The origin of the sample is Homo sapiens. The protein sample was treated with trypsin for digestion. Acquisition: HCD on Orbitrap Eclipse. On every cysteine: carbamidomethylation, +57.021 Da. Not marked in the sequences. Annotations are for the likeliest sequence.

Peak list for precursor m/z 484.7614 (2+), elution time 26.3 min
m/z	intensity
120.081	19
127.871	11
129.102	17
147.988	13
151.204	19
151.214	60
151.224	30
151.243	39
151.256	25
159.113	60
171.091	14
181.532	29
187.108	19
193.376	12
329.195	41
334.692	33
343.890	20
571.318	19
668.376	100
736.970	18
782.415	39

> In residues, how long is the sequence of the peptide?
The peptide has 9 residues.

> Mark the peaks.
- y3, 329.20
- y5, 571.32
- y6, 668.38
- y6^2, 334.69
- y7, 782.42
- b2, 187.11
- a2, 159.11

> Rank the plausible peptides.
SVNPEIPGR
How sure: 0.99
Next best: none close